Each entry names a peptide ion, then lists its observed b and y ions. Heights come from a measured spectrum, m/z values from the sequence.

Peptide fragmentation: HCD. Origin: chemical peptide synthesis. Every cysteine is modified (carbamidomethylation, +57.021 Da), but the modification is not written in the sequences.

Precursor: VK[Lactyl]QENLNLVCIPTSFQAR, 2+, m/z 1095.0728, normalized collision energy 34
'175.119': 20.2 y1, '246.156': 5.5 y2, '300.192': 28.3 b2,
'374.215': 5.2 y3, '428.250': 13.9 b3, '521.283': 7.9 y4,
'557.293': 6.2 b4, '608.315': 5.9 y5, '671.336': 3.6 b5,
'709.363': 4.3 y6, '784.420': 7.3 b6, '806.416': 100.0 y7,
'816.930': 3.8 y14++, '834.935': 100.0 b14++, '898.463': 3.3 b7,
'919.500': 18.5 y8, '1011.547': 6.3 b8

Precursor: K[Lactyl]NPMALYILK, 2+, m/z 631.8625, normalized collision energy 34
'147.113': 100.0 y1, '543.260': 39.9 b4, '614.297': 62.9 b5,
'727.381': 42.6 b6, '890.444': 59.2 b7, '1003.528': 21.5 b8

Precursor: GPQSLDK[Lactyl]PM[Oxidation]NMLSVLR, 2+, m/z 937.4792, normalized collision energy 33
'155.081': 3.4 b2, '175.119': 31.8 y1, '283.140': 34.1 b3,
'288.203': 4.2 y2, '370.172': 7.1 b4, '483.256': 5.9 b5,
'598.283': 13.5 b6, '895.452': 100.0 b8

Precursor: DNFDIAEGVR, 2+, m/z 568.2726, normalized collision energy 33
'175.119': 18.1 y1, '230.077': 73.4 b2, '274.187': 1.8 y2,
'331.209': 32.1 y3, '377.146': 6.1 b3, '460.251': 26.6 y4,
'492.173': 10.9 b4, '531.289': 100.0 y5, '605.257': 1.4 b5,
'644.373': 69.7 y6, '759.400': 80.8 y7, '906.468': 50.8 y8

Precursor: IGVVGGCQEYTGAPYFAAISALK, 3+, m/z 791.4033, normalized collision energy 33
'147.113': 25.6 y1, '171.113': 11.9 b2, '260.197': 18.9 y2,
'270.181': 28.4 b3, '331.234': 5.8 y3, '369.250': 14.6 b4,
'418.266': 23.2 y4, '531.350': 10.7 y5, '540.808': 39.0 y10++,
'602.387': 22.8 y6, '673.424': 35.8 y7, '771.382': 7.9 b8,
'820.493': 52.0 y8, '900.424': 31.4 b9, '983.556': 29.7 y9,
'1063.488': 7.0 b10, '1080.609': 100.0 y10, '1151.646': 5.8 y11,
'1208.667': 9.2 y12, '1221.557': 8.8 b12, '1292.594': 12.0 b13,
'1309.715': 10.7 y13

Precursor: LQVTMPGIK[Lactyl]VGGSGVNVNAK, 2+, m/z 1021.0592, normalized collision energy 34
'147.113': 6.6 y1, '218.150': 6.8 y2, '242.150': 84.9 b2,
'332.193': 17.3 y3, '341.218': 18.2 b3, '431.261': 7.1 y4,
'442.266': 19.2 b4, '545.304': 21.8 y5, '573.307': 4.6 b5,
'644.373': 8.1 y6, '701.394': 13.5 y7, '734.910': 19.3 y15++,
'788.426': 4.8 y8, '800.430': 2.6 y16++, '845.448': 11.7 y9,
'902.469': 57.6 y10, '1001.537': 33.5 y11, '1201.654': 32.9 y12,
'1314.738': 3.7 y13, '1371.759': 10.4 y14, '1468.812': 100.0 y15,
'1599.852': 7.0 y16, '1700.900': 4.5 y17